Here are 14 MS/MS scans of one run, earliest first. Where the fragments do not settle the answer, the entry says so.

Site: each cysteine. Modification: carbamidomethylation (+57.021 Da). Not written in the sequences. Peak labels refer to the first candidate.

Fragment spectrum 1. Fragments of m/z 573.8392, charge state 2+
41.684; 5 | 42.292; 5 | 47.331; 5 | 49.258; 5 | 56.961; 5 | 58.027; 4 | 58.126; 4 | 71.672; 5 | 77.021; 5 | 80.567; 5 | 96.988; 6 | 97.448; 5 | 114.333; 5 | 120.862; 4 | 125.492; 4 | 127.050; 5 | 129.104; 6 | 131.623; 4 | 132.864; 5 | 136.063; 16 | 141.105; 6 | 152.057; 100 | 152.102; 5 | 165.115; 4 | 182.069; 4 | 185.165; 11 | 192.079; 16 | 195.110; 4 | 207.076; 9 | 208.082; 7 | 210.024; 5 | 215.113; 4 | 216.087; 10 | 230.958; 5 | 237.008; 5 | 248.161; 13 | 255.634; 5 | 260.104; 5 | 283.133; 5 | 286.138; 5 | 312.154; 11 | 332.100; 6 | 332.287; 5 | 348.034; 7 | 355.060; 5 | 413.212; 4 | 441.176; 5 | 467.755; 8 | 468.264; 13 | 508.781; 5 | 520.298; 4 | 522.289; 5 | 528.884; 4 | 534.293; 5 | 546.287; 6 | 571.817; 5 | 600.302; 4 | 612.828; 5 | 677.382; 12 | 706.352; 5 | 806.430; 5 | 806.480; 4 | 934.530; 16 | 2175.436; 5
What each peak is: 934.530 [y9] | 248.161 [y2] | 677.382 [y7] | 185.165 [a2] | 467.755 [y9++] | 129.104 [y1-H2O] | 806.430 [y8] | 508.781 [y10-NH3++]
First choice: LVKEASSAITK
Probability correct: 90%
Other candidates: -
Modified residues: none; Formula: C50H91N13O17; Precursor error: -1.5 ppm; Intensity explained: 15%; Protein: Uncharacterized protein (CHLRE_06g259100v5, A0A2K3DMK6); Order not fixed by the main ion series: L1-V2, A5-I9, T10-K11

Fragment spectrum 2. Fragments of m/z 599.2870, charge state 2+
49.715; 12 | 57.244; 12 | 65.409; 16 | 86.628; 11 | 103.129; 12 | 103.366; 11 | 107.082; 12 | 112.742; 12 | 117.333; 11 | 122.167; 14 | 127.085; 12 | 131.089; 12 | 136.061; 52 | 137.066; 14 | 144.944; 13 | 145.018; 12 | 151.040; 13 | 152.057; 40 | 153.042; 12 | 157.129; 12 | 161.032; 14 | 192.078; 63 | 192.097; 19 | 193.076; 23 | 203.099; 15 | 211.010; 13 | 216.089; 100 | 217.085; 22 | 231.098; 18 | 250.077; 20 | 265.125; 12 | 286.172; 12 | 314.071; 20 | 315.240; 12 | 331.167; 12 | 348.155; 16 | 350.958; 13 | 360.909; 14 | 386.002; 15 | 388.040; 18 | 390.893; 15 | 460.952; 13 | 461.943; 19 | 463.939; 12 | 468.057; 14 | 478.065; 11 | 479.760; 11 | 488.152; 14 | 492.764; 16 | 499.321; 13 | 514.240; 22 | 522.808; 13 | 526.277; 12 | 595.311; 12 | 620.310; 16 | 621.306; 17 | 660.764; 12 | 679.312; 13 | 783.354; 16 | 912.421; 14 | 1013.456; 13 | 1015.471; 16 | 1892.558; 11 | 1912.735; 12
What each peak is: 620.310 [y5] | 783.354 [y6] | 912.421 [y7] | 1013.456 [y8] | 286.172 [b3]
First choice: LATEYSETQR
Probability correct: 90%
Other candidates: -
Modified residues: none; Formula: C50H80N14O20; Precursor error: -6.6 ppm; Intensity explained: 6%; Protein: Uncharacterized protein (CHLRE_06g261400v5, A0A2K3DMP2); Order not fixed by the main ion series: L1-A2, S6-R10

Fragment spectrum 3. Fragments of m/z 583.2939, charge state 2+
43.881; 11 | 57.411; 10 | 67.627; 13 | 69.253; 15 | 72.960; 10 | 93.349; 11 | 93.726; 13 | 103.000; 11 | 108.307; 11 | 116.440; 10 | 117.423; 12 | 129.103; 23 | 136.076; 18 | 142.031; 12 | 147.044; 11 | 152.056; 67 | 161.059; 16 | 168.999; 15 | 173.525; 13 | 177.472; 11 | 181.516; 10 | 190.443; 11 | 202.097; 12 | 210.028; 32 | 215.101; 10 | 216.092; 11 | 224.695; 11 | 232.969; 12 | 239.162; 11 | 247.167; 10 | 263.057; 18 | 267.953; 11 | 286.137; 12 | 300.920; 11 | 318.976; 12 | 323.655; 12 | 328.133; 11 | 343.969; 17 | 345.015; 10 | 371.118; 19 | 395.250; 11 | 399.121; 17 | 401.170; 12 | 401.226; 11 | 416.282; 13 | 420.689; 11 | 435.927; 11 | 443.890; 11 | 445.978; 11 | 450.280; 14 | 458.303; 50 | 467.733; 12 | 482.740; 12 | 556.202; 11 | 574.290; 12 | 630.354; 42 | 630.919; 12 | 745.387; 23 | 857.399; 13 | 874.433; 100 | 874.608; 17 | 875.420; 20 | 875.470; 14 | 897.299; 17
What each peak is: 874.433 [y8] | 458.303 [y4] | 630.354 [y6] | 745.387 [y7] | 136.076 [Imm-Y] | 857.399 [y8-NH3] | 574.290 [prec-H2O++]
First choice: YKEDGDVAIR
Probability correct: 90%
Other candidates: -
Modified residues: none; Formula: C50H80N14O18; Precursor error: -3.6 ppm; Intensity explained: 25%; Protein: RRM domain-containing protein (CHLRE_16g674250v5, A0A2K3CVI3); Order not fixed by the main ion series: Y1-K2, G5-D6, V7-R10

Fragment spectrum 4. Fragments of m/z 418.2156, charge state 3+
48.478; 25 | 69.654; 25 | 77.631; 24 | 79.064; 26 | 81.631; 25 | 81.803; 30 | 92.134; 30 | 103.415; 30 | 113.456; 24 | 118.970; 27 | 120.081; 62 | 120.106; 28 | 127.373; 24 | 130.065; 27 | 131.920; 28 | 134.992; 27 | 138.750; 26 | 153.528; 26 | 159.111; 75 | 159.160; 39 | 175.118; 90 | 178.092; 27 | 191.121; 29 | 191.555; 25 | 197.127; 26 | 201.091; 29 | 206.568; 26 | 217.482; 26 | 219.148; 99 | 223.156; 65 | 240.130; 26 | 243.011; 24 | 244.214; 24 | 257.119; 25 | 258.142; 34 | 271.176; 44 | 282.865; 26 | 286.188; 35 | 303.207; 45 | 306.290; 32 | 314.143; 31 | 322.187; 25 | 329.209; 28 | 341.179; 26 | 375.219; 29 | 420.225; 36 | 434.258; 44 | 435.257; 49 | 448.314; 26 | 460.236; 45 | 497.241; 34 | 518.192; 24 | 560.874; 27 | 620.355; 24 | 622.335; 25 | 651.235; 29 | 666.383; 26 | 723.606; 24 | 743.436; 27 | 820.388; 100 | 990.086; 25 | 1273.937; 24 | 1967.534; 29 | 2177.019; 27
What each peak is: 820.388 [y7] | 219.148 [a2] | 175.118 [y1] | 120.081 [Imm-F] | 460.236 [y8++] | 434.258 [y3] | 286.188 [y2-NH3]
First choice: FVSVAEADMKR
Probability correct: 90%
Other candidates: -
Modified residues: none; Formula: C54H89N15O17S; Precursor error: -2.5 ppm; Intensity explained: 22%; Protein: Nucleolar protein 56 (CHLRE_12g525200v5, A0A2K3D4E7); Order not fixed by the main ion series: F1-S3, A5-D8, M9-K10

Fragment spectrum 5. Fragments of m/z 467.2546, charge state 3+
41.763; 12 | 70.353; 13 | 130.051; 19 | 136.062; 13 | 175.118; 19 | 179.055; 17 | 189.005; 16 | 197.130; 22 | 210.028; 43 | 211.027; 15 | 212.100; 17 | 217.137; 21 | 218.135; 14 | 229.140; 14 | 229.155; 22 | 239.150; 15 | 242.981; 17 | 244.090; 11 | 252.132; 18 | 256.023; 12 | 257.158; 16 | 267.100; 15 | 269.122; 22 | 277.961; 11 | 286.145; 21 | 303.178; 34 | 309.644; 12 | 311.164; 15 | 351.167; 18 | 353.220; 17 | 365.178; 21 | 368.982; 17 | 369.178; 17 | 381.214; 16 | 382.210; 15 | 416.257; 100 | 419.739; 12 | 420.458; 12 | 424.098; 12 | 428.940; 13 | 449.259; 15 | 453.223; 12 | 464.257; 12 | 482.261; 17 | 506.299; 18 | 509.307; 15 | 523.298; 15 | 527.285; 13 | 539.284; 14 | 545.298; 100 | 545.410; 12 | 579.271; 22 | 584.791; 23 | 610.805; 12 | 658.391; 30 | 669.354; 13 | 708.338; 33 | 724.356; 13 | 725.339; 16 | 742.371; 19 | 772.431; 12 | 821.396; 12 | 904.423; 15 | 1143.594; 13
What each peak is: 416.257 [y3] | 545.298 [y4] | 303.178 [y2] | 658.391 [y5] | 175.118 [y1] | 742.371 [b6] | 369.178 [b3-NH3] | 482.261 [b4-NH3] | 725.339 [b6-NH3] | 257.158 [b2] | 239.150 [b2-H2O] | 527.285 [y4-H2O] | 724.356 [b6-H2O] | 1143.594 [y9] | 772.431 [y6]
First choice: QKELENLELQR
Probability correct: 99%
Other candidates: -
Modified residues: none; Formula: C59H102N18O21; Precursor error: -3.4 ppm; Intensity explained: 35%; Protein: Uncharacterized protein (CHLRE_10g461350v5, A0A2K3DBW7); Order not fixed by the main ion series: Q1-K2, E3-E5

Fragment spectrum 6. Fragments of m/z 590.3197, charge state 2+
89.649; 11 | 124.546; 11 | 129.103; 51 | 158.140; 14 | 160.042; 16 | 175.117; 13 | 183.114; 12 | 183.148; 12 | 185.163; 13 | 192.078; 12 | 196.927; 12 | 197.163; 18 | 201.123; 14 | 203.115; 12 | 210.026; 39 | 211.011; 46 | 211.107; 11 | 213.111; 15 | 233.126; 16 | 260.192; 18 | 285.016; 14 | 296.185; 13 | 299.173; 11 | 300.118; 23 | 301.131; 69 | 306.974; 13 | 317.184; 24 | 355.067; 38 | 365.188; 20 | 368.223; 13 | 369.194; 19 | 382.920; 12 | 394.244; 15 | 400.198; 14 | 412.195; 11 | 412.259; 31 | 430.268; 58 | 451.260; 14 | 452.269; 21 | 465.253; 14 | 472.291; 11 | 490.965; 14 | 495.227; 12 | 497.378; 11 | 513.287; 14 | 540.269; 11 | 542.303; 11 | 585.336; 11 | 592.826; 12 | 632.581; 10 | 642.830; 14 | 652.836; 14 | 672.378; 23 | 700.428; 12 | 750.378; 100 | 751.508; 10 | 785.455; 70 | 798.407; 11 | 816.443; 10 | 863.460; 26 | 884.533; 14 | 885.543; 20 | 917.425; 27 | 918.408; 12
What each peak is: 750.378 [y6] | 430.268 [b4] | 412.259 [b4-H2O] | 863.460 [y7] | 317.184 [b3] | 300.118 [int. PSD] | 365.188 [b7++] | 451.260 [y3] | 175.117 [y1] | 299.173 [b3-H2O]
First choice: STKLPSDYLR
Probability correct: 90%
Other candidates: -
Modified residues: none; Formula: C52H86N14O17; Precursor error: -4.0 ppm; Intensity explained: 25%; Protein: Pre-mRNA-splicing factor SPF27 (CHLRE_17g697350v5, A0A2K3CNP4); Order not fixed by the main ion series: S1-K3, P5-D7, Y8-L9

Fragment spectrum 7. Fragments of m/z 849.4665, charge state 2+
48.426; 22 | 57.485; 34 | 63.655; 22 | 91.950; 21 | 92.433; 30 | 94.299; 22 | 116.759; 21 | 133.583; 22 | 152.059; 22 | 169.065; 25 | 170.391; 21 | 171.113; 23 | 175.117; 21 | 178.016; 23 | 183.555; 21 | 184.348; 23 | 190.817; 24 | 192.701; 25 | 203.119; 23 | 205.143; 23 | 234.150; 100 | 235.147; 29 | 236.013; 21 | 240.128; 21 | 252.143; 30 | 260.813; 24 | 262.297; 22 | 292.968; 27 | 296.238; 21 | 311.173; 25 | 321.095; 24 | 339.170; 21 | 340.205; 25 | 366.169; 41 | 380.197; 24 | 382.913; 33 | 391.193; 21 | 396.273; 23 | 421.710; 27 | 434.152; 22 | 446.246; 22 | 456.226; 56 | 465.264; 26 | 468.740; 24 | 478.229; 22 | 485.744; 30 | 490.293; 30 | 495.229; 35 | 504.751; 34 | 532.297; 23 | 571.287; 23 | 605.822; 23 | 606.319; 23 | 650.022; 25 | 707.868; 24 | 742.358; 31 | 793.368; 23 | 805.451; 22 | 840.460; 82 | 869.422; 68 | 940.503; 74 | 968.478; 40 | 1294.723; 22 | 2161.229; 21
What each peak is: 840.460 [prec-H2O++] | 869.422 [b9] | 456.226 [b4] | 968.478 [b10]
First choice: QGRNPSTGAVLQIAASK
Probability correct: 60%
Other candidates: -

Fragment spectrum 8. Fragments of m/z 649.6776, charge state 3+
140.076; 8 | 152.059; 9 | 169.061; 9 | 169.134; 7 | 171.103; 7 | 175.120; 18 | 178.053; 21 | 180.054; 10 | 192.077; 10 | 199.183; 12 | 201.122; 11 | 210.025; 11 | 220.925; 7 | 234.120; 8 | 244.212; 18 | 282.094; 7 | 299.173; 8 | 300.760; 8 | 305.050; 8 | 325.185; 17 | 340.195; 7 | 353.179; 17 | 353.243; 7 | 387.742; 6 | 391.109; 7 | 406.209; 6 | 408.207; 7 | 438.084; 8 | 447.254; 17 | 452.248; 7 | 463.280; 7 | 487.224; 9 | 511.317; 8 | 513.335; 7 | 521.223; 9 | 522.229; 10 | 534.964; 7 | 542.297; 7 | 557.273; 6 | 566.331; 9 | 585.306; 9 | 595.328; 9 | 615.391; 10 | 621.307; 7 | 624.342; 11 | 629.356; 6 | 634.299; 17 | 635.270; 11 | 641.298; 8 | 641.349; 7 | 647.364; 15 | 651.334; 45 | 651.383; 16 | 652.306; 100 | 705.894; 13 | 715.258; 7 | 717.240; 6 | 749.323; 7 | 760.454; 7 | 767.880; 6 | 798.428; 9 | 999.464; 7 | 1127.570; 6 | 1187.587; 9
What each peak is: 353.179 [b3] | 325.185 [a3] | 447.254 [y4] | 647.364 [y6] | 566.331 [y10++] | 521.223 [b5-NH3] | 1187.587 [b10] | 760.454 [y7] | 629.356 [y6-H2O] | 406.209 [b4-H2O]
First choice: (-17.03)-QQLANYDKDKLSLAQTK
Probability correct: 90%
Other candidates: -
Modified residues: cyclisation to pyroglutamate on the N-terminus; Formula: C85H139N23O29; Precursor error: +0.0 ppm; Intensity explained: 16%; Protein: Dynein regulatory complex subunit 4 (DRC4, Q7XJ96); Order not fixed by the main ion series: Q1-L3, A4-D7, K8-K10, S12-L13, A14-K17

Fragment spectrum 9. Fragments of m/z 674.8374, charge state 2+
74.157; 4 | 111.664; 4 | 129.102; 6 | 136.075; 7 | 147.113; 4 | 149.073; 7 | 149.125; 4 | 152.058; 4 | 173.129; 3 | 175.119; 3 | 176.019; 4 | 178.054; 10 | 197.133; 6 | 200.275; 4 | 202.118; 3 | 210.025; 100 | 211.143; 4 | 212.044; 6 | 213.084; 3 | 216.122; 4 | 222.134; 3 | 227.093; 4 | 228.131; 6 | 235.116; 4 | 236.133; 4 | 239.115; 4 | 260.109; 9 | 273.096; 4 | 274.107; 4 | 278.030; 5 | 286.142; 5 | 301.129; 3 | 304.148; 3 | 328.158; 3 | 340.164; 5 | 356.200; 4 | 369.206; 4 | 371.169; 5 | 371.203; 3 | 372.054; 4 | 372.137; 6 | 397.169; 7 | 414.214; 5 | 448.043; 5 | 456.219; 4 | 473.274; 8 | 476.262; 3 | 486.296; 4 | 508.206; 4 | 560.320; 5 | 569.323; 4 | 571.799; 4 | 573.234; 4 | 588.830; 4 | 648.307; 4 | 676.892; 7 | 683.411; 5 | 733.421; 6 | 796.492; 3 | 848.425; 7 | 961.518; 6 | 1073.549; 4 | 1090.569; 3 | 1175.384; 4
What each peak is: 260.109 [b2] | 848.425 [y8] | 129.102 [y1-H2O] | 961.518 [y9] | 733.421 [y7] | 147.113 [y1] | 476.262 [y4]
First choice: MQQIDGLSSEIK
Probability correct: 90%
Other candidates: -
Modified residues: none; Formula: C56H97N15O21S; Precursor error: -7.5 ppm; Intensity explained: 10%; Protein: CBM20 domain-containing protein (CHLRE_09g394510v5, A0A2K3DEG4); Order not fixed by the main ion series: M1-Q2, G6-S8, S9-I11

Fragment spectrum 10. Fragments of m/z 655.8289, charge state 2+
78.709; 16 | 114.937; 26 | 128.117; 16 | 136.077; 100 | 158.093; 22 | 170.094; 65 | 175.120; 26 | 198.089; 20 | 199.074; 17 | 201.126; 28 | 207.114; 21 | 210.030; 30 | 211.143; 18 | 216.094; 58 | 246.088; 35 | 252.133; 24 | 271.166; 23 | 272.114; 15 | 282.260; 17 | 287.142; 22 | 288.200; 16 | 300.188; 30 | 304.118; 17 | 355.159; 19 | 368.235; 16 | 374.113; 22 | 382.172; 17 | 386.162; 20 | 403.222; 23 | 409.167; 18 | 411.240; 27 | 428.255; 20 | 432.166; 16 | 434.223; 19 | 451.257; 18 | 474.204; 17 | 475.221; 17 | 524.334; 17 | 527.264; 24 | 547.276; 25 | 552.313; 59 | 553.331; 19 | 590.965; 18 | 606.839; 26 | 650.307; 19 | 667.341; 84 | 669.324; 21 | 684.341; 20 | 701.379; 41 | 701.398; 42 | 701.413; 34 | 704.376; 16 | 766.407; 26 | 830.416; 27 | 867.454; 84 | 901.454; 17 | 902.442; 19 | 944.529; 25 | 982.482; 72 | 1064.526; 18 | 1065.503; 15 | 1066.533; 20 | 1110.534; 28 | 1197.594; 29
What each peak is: 136.077 [Imm-Y] | 667.341 [y5] | 867.454 [y7] | 982.482 [y8] | 552.313 [y4] | 1197.594 [y10] | 1110.534 [y9] | 201.126 [b2] | 766.407 [y6] | 175.120 [y1] | 158.093 [y1-NH3] | 650.307 [y5-NH3] | 288.200 [y2]
First choice: LSQDTVDTYLR
Probability correct: 99%
Other candidates: -
Modified residues: none; Formula: C56H91N15O21; Precursor error: -6.2 ppm; Intensity explained: 33%; Protein: DNA-directed RNA polymerase subunit (CHLRE_12g529600v5, A0A2K3D4R2); Order not fixed by the main ion series: T8-Y9

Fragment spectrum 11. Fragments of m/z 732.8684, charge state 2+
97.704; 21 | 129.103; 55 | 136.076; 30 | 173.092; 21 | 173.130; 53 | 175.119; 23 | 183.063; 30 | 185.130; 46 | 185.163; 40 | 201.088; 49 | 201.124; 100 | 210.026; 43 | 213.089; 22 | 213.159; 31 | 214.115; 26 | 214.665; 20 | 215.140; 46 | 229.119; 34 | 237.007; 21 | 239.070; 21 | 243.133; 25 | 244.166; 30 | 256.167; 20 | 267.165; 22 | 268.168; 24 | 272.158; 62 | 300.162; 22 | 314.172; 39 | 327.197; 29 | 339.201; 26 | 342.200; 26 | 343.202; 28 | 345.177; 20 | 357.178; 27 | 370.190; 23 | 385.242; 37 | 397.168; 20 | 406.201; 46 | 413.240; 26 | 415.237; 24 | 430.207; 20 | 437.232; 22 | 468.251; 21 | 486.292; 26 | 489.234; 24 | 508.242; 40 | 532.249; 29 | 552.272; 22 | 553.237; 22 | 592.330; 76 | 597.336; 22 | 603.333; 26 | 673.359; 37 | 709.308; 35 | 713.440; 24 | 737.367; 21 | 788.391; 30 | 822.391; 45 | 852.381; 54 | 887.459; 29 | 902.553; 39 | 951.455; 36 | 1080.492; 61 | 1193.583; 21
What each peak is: 201.124 [b2] | 272.158 [b3] | 1080.492 [y10] | 852.381 [y8] | 173.130 [a2] | 406.201 [y4] | 314.172 [int. ALE] | 673.359 [y7-CH4SO] | 385.242 [b4] | 951.455 [y9] | 244.166 [a3] | 532.249 [y10-NH3++] | 887.459 [y9-CH4SO] | 342.200 [int. LEV] | 413.240 [int. ALEV] | 175.119 [y1] | 553.237 [y5] | 1193.583 [y11] | 737.367 [y7]
First choice: SIALEVDALM(+15.99)SGSR
Probability correct: 99%
Other candidates: -
Modified residues: oxidation on M10; Formula: C60H105N17O23S; Precursor error: -4.6 ppm; Intensity explained: 36%; Protein: RNA helicase (CHLRE_17g727700v5, A0A2K3CQR4); Order not fixed by the main ion series: S1-I2, A8-L9, S11-S13

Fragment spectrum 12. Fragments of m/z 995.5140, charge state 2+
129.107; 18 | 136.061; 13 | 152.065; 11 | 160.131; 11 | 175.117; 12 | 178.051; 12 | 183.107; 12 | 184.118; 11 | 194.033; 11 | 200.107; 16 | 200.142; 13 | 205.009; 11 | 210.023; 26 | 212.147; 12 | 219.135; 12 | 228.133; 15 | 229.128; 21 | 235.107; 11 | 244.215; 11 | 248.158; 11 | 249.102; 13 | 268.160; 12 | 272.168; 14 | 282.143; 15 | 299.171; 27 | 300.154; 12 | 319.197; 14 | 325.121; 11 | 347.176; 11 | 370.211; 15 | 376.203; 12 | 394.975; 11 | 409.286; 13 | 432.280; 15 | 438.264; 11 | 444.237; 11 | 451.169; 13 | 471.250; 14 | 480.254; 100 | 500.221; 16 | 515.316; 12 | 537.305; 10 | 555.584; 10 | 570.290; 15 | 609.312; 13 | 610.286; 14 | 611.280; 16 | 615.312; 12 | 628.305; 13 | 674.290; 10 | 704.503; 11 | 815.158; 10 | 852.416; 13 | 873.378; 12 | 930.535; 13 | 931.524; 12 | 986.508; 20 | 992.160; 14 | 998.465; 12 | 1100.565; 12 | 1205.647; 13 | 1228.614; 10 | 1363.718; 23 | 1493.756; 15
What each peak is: 480.254 [b5-H2O] | 299.171 [b3] | 1363.718 [y13] | 986.508 [prec-H2O++] | 432.280 [y4] | 228.133 [b2] | 370.211 [b4] | 282.143 [b3-NH3] | 610.286 [b6-NH3] | 319.197 [y3] | 1205.647 [y11] | 200.142 [a2] | 300.154 [int. LAD] | 248.158 [y2]
First choice: QVAAQEASFQAQLADLATK
Probability correct: 99%
Other candidates: -
Modified residues: none; Formula: C86H140N24O30; Precursor error: -1.6 ppm; Intensity explained: 33%; Protein: CBM20 domain-containing protein (CHLRE_12g492750v5, A0A2K3D1W5); Order not fixed by the main ion series: Q1-V2, Q5-E6, A7-S8, F9-D15, T18-K19

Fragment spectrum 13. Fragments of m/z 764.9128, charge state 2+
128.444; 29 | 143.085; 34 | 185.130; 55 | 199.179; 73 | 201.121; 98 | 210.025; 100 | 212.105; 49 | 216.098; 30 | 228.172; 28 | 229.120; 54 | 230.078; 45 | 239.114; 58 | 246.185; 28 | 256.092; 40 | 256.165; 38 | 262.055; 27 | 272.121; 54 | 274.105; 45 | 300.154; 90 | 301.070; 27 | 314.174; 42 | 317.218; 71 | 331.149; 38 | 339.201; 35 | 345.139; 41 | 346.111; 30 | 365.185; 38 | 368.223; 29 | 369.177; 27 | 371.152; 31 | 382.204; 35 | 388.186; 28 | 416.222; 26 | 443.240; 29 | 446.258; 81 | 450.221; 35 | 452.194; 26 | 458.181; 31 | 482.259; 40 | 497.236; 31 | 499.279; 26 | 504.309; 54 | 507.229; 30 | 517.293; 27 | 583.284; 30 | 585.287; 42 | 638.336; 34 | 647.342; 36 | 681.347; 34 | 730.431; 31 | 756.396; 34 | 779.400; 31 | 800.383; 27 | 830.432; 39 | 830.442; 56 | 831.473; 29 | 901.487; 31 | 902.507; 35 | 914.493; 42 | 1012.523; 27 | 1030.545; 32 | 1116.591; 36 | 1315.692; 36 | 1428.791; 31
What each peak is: 300.154 [b3] | 446.258 [y4] | 317.218 [y3] | 185.130 [b2] | 272.121 [int. AEA] | 482.259 [b5-H2O] | 256.165 [int. ALA] | 1116.591 [y11] | 681.347 [b7-H2O] | 756.396 [prec-NH3++] | 901.487 [y9] | 228.172 [y2-H2O] | 246.185 [y2] | 517.293 [y5] | 1012.523 [b10] | 499.279 [y5-H2O]
First choice: LADLSQALAEAEAVK
Probability correct: 99%
Other candidates: -
Modified residues: none; Formula: C66H113N17O24; Precursor error: -2.2 ppm; Intensity explained: 27%; Protein: Uncharacterized protein (CHLRE_06g259100v5, A0A2K3DMK6); Order not fixed by the main ion series: L1-A2, S5-Q6, A7-E10, V14-K15

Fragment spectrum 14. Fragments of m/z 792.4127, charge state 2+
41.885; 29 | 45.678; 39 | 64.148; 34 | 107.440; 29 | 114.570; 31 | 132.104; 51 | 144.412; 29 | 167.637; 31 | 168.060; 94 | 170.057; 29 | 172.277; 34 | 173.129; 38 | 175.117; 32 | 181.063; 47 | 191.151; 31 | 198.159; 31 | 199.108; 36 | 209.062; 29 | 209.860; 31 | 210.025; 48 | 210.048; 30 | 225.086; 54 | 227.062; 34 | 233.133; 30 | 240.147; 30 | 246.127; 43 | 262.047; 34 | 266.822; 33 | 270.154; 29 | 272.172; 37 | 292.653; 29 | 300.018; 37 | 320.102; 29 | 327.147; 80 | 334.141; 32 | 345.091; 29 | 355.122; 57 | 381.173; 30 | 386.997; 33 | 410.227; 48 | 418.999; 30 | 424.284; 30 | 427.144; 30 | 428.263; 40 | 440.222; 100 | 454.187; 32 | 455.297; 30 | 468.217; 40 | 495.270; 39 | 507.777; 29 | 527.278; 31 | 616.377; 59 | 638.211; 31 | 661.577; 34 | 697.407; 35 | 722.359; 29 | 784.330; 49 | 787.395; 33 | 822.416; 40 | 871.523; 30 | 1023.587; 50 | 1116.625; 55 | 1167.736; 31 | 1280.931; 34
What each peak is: 616.377 [y5] | 355.122 [b3] | 1116.625 [y10] | 784.330 [b7] | 468.217 [b4] | 175.117 [y1] | 871.523 [y8]
First choice: (-17.03)-QQDIMNAIAAKLER
Probability correct: 90%
Other candidates: -
Modified residues: cyclisation to pyroglutamate on the N-terminus; Formula: C67H114N20O22S; Precursor error: -1.8 ppm; Intensity explained: 13%; Protein: Chromatin-remodelling complex ATPase ISWI2 (CHLRE_12g508150v5, Q4JLR9); Order not fixed by the main ion series: Q1-D3, M5-N6, I8-A9, A10-E13

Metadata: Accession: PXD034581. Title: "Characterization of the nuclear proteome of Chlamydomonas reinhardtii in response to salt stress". Species sampled: Chlamydomonas reinhardtii. The study examines how the green alga Chlamydomonas reinhardtii adapts to moderate salt stress, which raises neutral lipid content without slowing growth. Exponential-phase cultures were given 0.1 M NaCl or plain TAP medium for 24 hours, and the nuclear proteome was compared in three biological replicates per condition. Nuclei isolated and nuclear proteins extracted (CelLytic PN kit); DTT reduction, iodoacetamide alkylation, trypsin digestion, C18 STAGE-tip desalting; nanoLC (Acquity, BEH130 C18, 85 min gradient) with CaptiveSpray on a Q-TOF maXis 3G, LC-MS/MS. Experimental condition: strain: CC-503 cw92 mt+; material: cells; extract: nuclear proteins; medium: TAP medium; time: 24 h. The digestion used trypsin. Mass spectrometer used: maXis.